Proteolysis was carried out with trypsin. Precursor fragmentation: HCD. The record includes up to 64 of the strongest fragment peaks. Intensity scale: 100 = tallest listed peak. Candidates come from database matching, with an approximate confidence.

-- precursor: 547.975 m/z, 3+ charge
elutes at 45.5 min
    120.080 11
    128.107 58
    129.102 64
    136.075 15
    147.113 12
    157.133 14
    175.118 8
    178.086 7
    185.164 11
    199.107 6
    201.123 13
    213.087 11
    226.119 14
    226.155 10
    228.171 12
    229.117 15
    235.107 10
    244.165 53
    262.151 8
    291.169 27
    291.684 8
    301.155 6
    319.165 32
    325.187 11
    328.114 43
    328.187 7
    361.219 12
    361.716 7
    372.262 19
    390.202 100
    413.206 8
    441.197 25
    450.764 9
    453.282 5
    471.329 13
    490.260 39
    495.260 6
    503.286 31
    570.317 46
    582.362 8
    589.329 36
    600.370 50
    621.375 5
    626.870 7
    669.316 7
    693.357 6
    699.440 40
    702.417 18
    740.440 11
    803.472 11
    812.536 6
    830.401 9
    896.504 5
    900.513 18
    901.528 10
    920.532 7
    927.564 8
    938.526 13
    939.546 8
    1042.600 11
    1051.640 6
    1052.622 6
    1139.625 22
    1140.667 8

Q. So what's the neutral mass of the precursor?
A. Take the m/z, subtract 1.00728, multiply what remains by 3, and you get 1640.903 Da.

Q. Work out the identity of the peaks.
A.
y1 +K	147.113
y2 +P	244.165
y3 +K	372.262
y4 +V	471.329
y5 +E	600.370
y6 +V	699.440
y7 +L	812.536
y8 +D	927.564
y10 +PD	1139.625
y10²⁺	570.317
y11²⁺ +L	626.870
b2 +(ac)-IY	319.165
b3 +A	390.202
b4 +L	503.286
b7 +PDD	830.401
y1-H2O	129.102
y2-H2O	226.155
y5-H2O	582.362
y5-H2O²⁺	291.684
b2-H2O	301.155
a1	128.107
a2	291.169
internal-DL-CO	201.123
internal-PD	213.087
internal-VK	228.171
internal-DL	229.117
internal-YA	235.107
internal-PDD	328.114
internal-DLV	328.187
internal-LPDD	441.197
immonium Y	136.075

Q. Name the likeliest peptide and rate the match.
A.
1) (ac)-IYALPDDLVEVKPK 99%

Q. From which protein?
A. Plastin-1 (PLS1, Q14651), residues 598 to 611.

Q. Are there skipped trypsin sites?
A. Count: 0.